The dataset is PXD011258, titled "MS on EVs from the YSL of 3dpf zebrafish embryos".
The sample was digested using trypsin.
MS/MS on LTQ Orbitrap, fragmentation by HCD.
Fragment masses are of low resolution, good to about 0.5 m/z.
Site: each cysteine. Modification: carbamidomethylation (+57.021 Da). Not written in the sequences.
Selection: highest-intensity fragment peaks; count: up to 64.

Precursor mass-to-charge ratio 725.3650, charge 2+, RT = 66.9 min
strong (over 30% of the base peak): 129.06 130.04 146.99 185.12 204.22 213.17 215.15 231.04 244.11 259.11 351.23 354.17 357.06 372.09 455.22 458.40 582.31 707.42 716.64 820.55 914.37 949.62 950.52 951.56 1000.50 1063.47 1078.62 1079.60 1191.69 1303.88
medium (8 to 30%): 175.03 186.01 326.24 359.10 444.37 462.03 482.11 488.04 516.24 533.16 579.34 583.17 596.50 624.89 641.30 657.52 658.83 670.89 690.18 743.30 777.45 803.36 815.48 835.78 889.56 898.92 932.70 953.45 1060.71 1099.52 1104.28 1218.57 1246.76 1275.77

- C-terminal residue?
  It is lysine (K).

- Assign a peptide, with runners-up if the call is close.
  EELEELREAFGK
Estimated confidence: 0.99

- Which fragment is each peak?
  - y1-H2O, 129.06
- y2, 204.22
- a2, 231.04
- b2, 259.11
- y3, 351.23
- b3-H2O or y6++, 354.17
- b3, 372.09
- y10++, 596.50
- y6, 707.42
- prec-H2O++, 716.64
- b6, 743.30
- y7, 820.55
- y8, 949.62
- y9, 1078.62
- y9 13C, 1079.60
- b9, 1099.52
- y10, 1191.69
- b10, 1246.76

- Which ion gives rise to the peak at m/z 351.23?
  At m/z 351.23 the ion is y3, which denotes the last 3 residues (FGK), charge 1+.

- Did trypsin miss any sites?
  The sequence shows 1: after R7.